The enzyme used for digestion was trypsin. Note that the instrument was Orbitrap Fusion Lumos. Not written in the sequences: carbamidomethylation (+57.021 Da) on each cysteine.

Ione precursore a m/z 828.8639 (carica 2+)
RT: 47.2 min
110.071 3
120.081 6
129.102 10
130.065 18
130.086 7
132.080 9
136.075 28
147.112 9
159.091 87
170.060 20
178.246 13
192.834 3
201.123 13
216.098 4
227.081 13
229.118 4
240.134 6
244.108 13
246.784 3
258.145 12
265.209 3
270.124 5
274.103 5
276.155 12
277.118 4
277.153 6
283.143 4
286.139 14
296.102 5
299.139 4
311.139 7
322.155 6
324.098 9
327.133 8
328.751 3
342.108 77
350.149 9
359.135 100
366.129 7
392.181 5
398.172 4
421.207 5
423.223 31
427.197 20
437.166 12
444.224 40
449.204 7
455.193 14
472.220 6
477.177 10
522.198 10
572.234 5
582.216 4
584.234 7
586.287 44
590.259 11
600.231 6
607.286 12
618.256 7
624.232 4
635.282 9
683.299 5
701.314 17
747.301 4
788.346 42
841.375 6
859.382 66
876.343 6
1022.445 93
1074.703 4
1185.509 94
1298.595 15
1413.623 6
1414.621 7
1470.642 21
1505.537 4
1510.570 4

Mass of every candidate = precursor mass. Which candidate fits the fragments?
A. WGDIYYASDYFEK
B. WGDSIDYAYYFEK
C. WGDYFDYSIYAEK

A - WGDIYYASDYFEK. Matched b and y fragment ions: 16 for A, 9 for B and 8 for C.

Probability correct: 0.99
Labelled peaks:
mz,ion
359.135,b(3)
1185.509,y(9)
1022.445,y(8)
159.091,immonium W
859.382,y(7)
586.287,y(4)
788.346,y(6)
444.224,a(4)
423.223,y(3)
136.075,immonium Y
1470.642,y(12)
701.314,y(5)
1298.595,y(10)
286.139,int. GDI
201.123,int. DI-CO
244.108,b(2)
258.145,y(2)-H2O
276.155,y(2)
607.286,a(5)
437.166,int. YASD
129.102,y(1)-H2O
635.282,b(5)
147.112,y(1)
327.133,int. YY
449.204,int. GDIY
311.139,int. YF
366.129,int. SDY
1414.621,y(11) isotope
130.086,y(1)-NH3
277.153,int. IY
841.375,y(7)-H2O
1413.623,y(11)
472.220,b(4)
120.081,immonium F
274.103,int. ASD
392.181,int. DIY
683.299,y(5)-H2O
299.139,int. YY-CO
283.143,int. YF-CO
277.118,int. FE
398.172,int. YYA
229.118,int. DI